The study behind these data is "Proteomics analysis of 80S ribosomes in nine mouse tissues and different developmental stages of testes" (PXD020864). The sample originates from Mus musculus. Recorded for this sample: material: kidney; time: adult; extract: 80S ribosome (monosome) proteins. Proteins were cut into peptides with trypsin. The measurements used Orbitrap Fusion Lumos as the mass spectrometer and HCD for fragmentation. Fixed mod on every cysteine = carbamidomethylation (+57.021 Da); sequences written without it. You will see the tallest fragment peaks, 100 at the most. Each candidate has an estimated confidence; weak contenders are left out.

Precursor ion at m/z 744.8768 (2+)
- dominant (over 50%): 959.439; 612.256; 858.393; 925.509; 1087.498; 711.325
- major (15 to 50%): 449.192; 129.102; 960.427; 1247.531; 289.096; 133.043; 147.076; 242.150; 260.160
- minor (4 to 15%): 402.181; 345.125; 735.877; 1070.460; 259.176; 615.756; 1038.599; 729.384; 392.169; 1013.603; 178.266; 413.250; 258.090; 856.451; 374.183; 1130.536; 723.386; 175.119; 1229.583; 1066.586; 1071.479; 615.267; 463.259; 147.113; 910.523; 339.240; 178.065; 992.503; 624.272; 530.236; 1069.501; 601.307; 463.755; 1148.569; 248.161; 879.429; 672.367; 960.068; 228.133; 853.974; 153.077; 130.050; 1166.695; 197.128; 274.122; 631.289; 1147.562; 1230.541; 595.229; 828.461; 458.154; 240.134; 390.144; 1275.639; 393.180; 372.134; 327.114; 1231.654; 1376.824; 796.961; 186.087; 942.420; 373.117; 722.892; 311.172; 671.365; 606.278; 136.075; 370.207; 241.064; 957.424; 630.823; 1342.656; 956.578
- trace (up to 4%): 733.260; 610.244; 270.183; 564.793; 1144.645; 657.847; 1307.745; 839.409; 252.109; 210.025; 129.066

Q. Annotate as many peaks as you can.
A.
147.076	y1 +Q
260.160	y2 +L
956.578	y9
1013.603	y10 +G
1144.645	y11 +M
1231.654	y12 +S
258.090	b2 +CP
345.125	b3 +S
733.260	b7
960.427	b9 +KV
1130.536	b11 +GL
1229.583	b12 +V
129.066	y1-H2O
130.050	y1-NH3
242.150	y2-H2O
327.114	b3-H2O
458.154	b4-H2O
942.420	b9-H2O
133.043	a1
735.877	prec-H2O++

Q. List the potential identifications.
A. CPSMGAEKVGLVLQ
Match probability: 99%

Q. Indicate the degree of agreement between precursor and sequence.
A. Theoretical m/z 744.8811; mass error -5.8 ppm.

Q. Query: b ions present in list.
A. b2, b3, b7, b9, b11 and b12.